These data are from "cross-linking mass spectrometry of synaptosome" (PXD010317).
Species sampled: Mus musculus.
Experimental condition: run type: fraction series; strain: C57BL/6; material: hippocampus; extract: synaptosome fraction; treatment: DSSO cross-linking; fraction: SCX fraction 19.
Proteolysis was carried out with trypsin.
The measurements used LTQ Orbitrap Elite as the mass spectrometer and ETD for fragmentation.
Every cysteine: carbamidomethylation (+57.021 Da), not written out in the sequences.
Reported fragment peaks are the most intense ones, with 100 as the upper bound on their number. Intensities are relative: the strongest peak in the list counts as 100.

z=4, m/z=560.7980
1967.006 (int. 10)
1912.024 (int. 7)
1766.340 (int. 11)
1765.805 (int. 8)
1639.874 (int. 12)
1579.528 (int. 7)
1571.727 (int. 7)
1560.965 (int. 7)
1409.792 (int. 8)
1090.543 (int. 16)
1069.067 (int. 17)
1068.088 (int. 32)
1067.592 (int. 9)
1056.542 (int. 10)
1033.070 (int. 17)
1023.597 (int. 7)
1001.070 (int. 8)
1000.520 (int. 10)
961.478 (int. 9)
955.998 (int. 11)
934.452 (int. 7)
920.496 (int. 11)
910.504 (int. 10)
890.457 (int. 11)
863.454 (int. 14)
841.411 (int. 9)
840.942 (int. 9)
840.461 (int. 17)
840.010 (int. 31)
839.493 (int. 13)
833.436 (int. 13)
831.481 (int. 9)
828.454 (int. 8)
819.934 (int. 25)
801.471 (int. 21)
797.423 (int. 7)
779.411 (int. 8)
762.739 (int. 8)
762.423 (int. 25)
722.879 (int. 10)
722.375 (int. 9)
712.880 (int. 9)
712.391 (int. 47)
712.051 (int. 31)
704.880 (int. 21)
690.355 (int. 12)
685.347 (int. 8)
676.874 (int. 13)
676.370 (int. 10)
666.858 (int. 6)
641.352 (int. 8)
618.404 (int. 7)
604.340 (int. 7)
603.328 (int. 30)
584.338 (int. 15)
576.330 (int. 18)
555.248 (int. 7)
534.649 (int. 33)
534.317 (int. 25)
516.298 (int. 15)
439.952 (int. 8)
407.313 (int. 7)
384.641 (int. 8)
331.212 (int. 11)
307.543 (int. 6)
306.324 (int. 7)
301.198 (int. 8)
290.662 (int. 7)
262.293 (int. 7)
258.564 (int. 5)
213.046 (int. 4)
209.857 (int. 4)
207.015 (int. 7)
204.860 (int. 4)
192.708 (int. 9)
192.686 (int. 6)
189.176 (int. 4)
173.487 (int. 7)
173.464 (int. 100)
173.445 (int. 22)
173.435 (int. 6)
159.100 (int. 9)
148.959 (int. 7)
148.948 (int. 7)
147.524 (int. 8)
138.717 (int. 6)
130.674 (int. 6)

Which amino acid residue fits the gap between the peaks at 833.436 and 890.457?
With a residue mass of 57.021, glycine (G) matches the gap of 57.021.

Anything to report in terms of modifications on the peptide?
Modifications to report: none.

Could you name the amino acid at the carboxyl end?
Residue: lysine (K).

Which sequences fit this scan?
CKPISMVGAEQLLLDTHSLK (firm)

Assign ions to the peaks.
- 331.212: z3
- 797.423: z7
- 910.504: z8
- 1023.597: z9
- 576.330: z10²⁺
- 676.370: z12²⁺
- 704.880: z13²⁺
- 819.934: z15²⁺
- 863.454: z16²⁺
- 516.298: c4
- 603.328: c5
- 833.436: c7
- 890.457: c8
- 961.478: c9
- 1090.543: c10
- 722.879: c13²⁺
- 955.998: c17²⁺
- 685.347: z6+H
- 1639.874: z15+H
- 676.874: z12²⁺ M+1

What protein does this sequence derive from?
Vacuolar protein sorting-associated protein 53 homolog (Vps53, Q8CCB4), residues 685 to 704.

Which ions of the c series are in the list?
c4, c5, c7, c8, c9, c10, c13 and c17.